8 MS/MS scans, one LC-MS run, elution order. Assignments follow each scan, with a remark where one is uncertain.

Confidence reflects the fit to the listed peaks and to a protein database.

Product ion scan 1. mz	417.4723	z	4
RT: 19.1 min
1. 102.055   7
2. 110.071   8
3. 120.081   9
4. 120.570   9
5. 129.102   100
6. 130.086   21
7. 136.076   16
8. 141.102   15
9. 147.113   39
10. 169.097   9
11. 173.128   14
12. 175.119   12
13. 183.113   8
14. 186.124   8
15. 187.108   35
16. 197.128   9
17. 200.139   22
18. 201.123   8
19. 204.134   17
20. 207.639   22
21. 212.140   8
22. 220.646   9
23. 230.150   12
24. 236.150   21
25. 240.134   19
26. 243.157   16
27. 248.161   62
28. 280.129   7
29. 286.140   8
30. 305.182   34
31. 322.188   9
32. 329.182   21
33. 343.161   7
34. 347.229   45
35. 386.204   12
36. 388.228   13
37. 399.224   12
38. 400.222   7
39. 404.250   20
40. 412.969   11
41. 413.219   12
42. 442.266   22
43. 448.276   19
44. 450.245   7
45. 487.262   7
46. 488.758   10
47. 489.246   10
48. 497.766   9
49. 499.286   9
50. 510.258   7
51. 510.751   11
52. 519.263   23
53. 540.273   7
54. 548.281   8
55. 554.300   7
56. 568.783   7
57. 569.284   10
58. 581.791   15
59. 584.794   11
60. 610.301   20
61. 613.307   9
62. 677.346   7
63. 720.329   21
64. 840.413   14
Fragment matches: [(147.113, "y_1"), (248.161, "y_2"), (347.229, "y_3"), (448.276, "y_4"), (677.346, "y_6"), (840.413, "y_7"), (613.307, "y_10++"), (200.139, "b_2"), (329.182, "b_3"), (442.266, "b_4"), (610.301, "b_10++"), (129.102, "y_1-H2O"), (130.086, "y_1-NH3"), (230.150, "y_2-H2O"), (568.783, "y_9-H2O++"), (183.113, "b_2-NH3"), (412.969, "precursor-H2O++++"), (413.219, "precursor-NH3++++"), (386.204, "internal-AEK[Carbamidomethyl]"), (499.286, "internal-IAEK[Carbamidomethyl]"), (102.055, "E immonium"), (136.076, "Y immonium")]
Rank 1: AKEIAEK[Carbamidomethyl]YNDTVTK (prob. 35%); else AKEIAE[Carbamidomethyl]KYNDTVTK (prob. 15%); else AKE[Carbamidomethyl]IAEKYNDTVTK (prob. 10%); else [Carbamidomethyl]-AKEIAEKYNDTVTK (prob. 10%)
Localization is not certain.

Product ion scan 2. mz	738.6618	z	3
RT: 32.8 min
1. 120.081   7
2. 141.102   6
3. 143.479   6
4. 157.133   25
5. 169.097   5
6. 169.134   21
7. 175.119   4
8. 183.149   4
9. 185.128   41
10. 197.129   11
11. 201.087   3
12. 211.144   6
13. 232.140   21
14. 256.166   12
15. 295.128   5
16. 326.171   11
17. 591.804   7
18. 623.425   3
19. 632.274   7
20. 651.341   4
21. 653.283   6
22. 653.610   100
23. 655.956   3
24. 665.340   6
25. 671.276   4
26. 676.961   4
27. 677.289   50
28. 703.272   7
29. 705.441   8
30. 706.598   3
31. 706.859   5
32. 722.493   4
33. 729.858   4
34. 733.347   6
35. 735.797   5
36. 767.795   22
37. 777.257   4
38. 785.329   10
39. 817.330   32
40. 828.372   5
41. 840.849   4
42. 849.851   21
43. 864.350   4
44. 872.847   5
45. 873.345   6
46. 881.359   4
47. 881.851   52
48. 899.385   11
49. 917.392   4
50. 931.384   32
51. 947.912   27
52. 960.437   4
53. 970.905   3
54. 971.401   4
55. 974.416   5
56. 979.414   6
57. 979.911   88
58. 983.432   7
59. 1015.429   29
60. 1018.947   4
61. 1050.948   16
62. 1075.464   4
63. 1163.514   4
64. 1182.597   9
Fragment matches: [(175.119, "y_1"), (232.140, "y_2"), (828.372, "y_7"), (703.272, "y_12++"), (767.795, "y_13++"), (817.330, "y_14++"), (881.851, "y_15++"), (931.384, "y_16++"), (979.911, "y_17++"), (653.610, "y_17+++"), (1015.429, "y_18++"), (677.289, "y_18+++"), (1050.948, "y_19++"), (185.128, "b_2"), (256.166, "b_3"), (671.276, "y_12-CH4SO++"), (735.797, "y_13-CH4SO++"), (785.329, "y_14-CH4SO++"), (849.851, "y_15-CH4SO++"), (872.847, "y_15-H2O++"), (873.345, "y_15-NH3++"), (899.385, "y_16-CH4SO++"), (947.912, "y_17-CH4SO++"), (970.905, "y_17-H2O++"), (971.401, "y_17-NH3++"), (983.432, "y_18-CH4SO++"), (1018.947, "y_19-CH4SO++"), (157.133, "a_2"), (141.102, "internal-AP-CO"), (169.097, "internal-AP"), (169.134, "internal-PV-CO"), (197.129, "internal-PV"), (326.171, "internal-PVE")]
Rank 1: LAAPVEVEEM[Oxidation]EGDN[Ammonia-loss]NRNDGR (prob. 25%); else LAAPVEVEEM[Oxidation]EGDNN[Ammonia-loss]RNDGR (prob. 25%); else LAAPVEVEEM[Oxidation]EGDNNRN[Ammonia-loss]DGR (prob. 25%)
Localization is not certain.

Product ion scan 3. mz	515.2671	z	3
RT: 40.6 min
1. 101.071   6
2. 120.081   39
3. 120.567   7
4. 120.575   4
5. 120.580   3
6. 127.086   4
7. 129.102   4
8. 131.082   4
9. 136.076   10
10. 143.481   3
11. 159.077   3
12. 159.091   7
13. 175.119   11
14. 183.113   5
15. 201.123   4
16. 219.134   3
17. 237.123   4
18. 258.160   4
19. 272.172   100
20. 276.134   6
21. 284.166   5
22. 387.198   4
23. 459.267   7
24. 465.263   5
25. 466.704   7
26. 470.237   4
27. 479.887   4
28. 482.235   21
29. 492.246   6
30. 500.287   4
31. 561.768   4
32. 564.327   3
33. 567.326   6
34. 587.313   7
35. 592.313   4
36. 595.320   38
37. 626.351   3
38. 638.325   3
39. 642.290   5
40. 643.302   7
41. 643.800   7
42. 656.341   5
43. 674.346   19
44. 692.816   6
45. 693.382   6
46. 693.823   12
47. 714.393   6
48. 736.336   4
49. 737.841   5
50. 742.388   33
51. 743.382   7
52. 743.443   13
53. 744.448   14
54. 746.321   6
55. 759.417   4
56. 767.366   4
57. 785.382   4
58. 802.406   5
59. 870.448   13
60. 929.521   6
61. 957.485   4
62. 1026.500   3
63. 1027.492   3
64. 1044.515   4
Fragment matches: [(175.119, "y_1"), (272.172, "y_2"), (387.198, "y_3"), (500.287, "y_4"), (587.313, "y_5"), (674.346, "y_6"), (802.406, "y_7"), (482.235, "b_4"), (595.320, "b_5"), (742.388, "b_6"), (870.448, "b_7"), (957.485, "b_8"), (1044.515, "b_9"), (656.341, "y_6-H2O"), (785.382, "y_7-NH3"), (470.237, "b_8-H2O++"), (1026.500, "b_9-H2O"), (1027.492, "b_9-NH3"), (201.123, "a_2"), (567.326, "a_5"), (714.393, "a_6"), (276.134, "internal-FQ"), (101.071, "Q immonium"), (120.081, "F immonium")]
Rank 1: EVD[Dehydrated]RIFQSSIDPR (prob. 50%); else E[Dehydrated]VDRIFQSSIDPR (prob. 35%)
Localization is not certain.
From protein: Mitotic chromosome and X-chromosome-associated protein mix-1 (mix-1, Q09591)
Residues: 195-207

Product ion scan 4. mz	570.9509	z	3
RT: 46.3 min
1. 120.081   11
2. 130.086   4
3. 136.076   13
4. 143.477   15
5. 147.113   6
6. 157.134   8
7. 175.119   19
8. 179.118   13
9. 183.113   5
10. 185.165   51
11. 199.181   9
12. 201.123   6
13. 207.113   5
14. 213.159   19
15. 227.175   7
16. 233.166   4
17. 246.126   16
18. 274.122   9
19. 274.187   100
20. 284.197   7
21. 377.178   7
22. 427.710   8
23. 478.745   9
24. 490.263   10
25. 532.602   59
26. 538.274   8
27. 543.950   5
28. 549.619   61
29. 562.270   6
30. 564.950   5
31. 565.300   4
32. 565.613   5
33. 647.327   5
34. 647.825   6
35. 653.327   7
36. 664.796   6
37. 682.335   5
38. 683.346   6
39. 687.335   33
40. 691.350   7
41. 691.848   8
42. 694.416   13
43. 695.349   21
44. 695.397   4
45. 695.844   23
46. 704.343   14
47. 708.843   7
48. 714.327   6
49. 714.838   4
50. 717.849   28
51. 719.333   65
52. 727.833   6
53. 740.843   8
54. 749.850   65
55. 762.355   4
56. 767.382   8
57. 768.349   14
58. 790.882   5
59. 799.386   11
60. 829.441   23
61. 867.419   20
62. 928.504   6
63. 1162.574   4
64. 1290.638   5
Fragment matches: no ion series assigned
Rank 1: no confident match

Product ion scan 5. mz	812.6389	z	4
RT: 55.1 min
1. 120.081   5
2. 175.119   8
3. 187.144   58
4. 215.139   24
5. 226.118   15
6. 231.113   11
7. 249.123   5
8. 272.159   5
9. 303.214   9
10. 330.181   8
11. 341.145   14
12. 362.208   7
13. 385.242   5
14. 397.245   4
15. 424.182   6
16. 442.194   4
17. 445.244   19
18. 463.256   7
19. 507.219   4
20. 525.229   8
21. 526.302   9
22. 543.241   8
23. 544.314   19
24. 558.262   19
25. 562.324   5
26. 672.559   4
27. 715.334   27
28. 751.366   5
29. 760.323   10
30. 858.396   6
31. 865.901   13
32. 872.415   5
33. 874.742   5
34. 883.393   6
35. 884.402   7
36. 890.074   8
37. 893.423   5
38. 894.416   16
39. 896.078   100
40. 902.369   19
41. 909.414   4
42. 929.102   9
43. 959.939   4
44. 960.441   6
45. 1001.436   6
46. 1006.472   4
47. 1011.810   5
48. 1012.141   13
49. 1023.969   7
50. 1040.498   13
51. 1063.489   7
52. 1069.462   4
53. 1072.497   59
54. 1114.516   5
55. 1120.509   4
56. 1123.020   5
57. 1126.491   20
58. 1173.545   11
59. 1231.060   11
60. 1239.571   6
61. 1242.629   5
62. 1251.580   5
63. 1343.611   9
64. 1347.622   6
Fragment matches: [(175.119, "y_1"), (303.214, "y_2"), (902.369, "y_7"), (1001.436, "y_8"), (1114.516, "y_9"), (1251.580, "y_10"), (751.366, "y_12++"), (865.901, "y_14++"), (909.414, "y_15++"), (959.939, "y_16++"), (1023.969, "y_18++"), (1072.497, "y_19++"), (715.334, "y_19+++"), (1123.020, "y_20++"), (1173.545, "y_21++"), (1231.060, "y_22++"), (1343.611, "y_24++"), (896.078, "y_24+++"), (929.102, "y_25+++"), (1011.810, "y_27+++"), (215.139, "b_2"), (362.208, "b_3"), (463.256, "b_4"), (562.324, "b_5"), (1040.498, "y_19-CH4SO++"), (1063.489, "y_19-H2O++"), (445.244, "b_4-H2O"), (544.314, "b_5-H2O"), (187.144, "a_2"), (226.118, "internal-PQ"), (231.113, "internal-FT-H2O"), (249.123, "internal-FT"), (341.145, "internal-PQD"), (442.194, "internal-PQDT"), (543.241, "internal-PQDTT"), (120.081, "F immonium"), (960.441, "y_16++ iso1"), (1012.141, "y_27+++ iso1")]
Rank 1: TIFTVPQDTTPGATSNDLHHLVSVM[Oxidation]C[Trioxidation]DKR (prob. 85%)
Precursor error: -0.6 ppm
Backbone bonds with an ion: 19 of 28
From protein: Condensin complex subunit 1 (dpy-28, Q9U2M1)
Residues: 1085-1113

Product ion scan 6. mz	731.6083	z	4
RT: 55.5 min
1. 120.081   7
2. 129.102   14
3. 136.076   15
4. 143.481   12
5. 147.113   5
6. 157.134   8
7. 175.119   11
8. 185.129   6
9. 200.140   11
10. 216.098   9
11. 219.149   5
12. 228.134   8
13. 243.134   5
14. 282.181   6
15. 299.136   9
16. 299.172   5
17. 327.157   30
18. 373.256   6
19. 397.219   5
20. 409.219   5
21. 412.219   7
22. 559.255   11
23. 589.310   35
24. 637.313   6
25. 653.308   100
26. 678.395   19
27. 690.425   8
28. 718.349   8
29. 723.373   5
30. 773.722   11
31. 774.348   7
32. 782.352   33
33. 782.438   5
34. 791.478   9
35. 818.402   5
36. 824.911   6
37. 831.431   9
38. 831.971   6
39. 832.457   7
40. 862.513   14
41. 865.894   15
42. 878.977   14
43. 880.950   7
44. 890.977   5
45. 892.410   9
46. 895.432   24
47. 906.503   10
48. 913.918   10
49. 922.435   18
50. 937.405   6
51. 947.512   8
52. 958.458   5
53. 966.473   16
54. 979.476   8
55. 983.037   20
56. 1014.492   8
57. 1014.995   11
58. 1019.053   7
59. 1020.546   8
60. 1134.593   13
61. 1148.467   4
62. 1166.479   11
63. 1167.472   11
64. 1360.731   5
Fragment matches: no ion series assigned
Rank 1: not identified

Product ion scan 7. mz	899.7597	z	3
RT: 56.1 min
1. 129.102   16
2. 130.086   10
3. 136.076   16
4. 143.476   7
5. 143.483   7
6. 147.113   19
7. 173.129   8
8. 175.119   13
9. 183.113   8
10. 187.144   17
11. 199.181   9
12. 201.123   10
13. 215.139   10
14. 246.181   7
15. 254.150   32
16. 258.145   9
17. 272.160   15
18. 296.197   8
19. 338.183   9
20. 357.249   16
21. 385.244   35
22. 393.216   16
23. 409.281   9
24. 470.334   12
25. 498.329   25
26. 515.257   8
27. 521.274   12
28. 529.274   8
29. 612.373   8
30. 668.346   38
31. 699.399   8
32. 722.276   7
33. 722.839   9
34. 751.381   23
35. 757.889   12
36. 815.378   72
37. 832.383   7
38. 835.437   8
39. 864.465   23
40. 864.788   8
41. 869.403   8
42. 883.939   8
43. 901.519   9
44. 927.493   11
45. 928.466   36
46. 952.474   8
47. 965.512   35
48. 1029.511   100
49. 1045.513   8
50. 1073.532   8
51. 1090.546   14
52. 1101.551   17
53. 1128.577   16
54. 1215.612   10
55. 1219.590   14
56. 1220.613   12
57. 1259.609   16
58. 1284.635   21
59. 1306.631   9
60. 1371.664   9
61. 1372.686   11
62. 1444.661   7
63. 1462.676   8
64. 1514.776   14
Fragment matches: [(147.113, "y_1"), (246.181, "y_2"), (393.216, "y_3"), (521.274, "y_4"), (668.346, "y_5"), (1045.513, "y_8"), (201.123, "b_2"), (272.160, "b_3"), (385.244, "b_4"), (498.329, "b_5"), (612.373, "b_6"), (699.399, "b_7"), (927.493, "b_10"), (1090.546, "b_11"), (1219.590, "b_12"), (1306.631, "b_13"), (129.102, "y_1-H2O"), (130.086, "y_1-NH3"), (183.113, "b_2-H2O"), (254.150, "b_3-H2O"), (1073.532, "b_11-NH3"), (173.129, "a_2"), (357.249, "a_4"), (470.334, "a_5"), (136.076, "Y immonium")]
Rank 1: LSALINSGGNYESC[Carbamidomethyl]SVTIM[Dioxidation]FQM[Oxidation]VK (prob. 85%)
Precursor error: +2.9 ppm
Backbone bonds with an ion: 16 of 23
From protein: Chromosome condensation protein dpy-27 (dpy-27, P48996)
Residues: 151-174

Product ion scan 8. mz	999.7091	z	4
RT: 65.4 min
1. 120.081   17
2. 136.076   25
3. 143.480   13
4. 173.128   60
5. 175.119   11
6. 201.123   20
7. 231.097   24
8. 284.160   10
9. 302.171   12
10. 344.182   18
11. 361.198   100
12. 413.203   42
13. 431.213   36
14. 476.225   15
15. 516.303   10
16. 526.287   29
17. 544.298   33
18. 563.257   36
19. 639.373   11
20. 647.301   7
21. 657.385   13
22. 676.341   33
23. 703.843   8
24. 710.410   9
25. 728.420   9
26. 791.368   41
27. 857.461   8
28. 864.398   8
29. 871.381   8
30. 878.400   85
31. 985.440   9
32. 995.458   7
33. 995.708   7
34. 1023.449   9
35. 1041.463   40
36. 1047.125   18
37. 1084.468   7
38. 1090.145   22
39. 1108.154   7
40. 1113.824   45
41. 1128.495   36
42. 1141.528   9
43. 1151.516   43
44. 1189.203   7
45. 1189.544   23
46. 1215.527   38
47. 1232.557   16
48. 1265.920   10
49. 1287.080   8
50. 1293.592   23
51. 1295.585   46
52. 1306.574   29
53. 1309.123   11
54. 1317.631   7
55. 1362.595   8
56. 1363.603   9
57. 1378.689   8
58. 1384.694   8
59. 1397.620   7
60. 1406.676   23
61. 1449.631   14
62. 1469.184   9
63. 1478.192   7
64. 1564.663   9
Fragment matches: [(175.119, "y_1"), (361.198, "y_2"), (476.225, "y_3"), (563.257, "y_4"), (676.341, "y_5"), (791.368, "y_6"), (878.400, "y_7"), (1041.463, "y_8"), (1128.495, "y_9"), (1215.527, "y_10"), (1362.595, "y_11"), (1449.631, "y_12"), (1564.663, "y_13"), (1295.585, "y_22++"), (1023.449, "y_26+++"), (1047.125, "y_27+++"), (1090.145, "y_28+++"), (1113.824, "y_29+++"), (1151.516, "y_30+++"), (1189.203, "y_31+++"), (201.123, "b_2"), (302.171, "b_3"), (431.213, "b_4"), (544.298, "b_5"), (657.385, "b_6"), (728.420, "b_7"), (857.461, "b_8"), (1293.592, "b_12"), (1406.676, "b_13"), (1317.631, "b_24++"), (1478.192, "b_27++"), (1287.080, "y_22-NH3++"), (284.160, "b_3-H2O"), (413.203, "b_4-H2O"), (526.287, "b_5-H2O"), (639.373, "b_6-H2O"), (710.410, "b_7-H2O"), (1469.184, "b_27-H2O++"), (173.128, "a_2"), (516.303, "a_5"), (1378.689, "a_13"), (995.458, "precursor-NH3++++"), (231.097, "internal-TE"), (344.182, "internal-ITE"), (120.081, "F immonium"), (136.076, "Y immonium"), (995.708, "precursor-NH3++++ iso1"), (1189.544, "y_31+++ iso1"), (1363.603, "y_11 iso1")]
Rank 1: SITEIIAEADNNIPSEQIDKDIDSFSSYSDISDWR with a sodium ion in place of a proton (+21.982 Da) (unlocalised) (prob. 90%)
From protein: Condensin complex subunit 1 (dpy-28, Q9U2M1)
Residues: 47-81

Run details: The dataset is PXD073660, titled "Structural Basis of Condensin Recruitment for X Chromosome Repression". The sample under study is from Caenorhabditis elegans. Sample conditions: treatment: BS3 cross-linking; dose: 0.5 mM BS3; extract: in-gel trypsin digest of cross-linked bands. Digestion protease: trypsin. For these measurements the instrument was Orbitrap Ascend.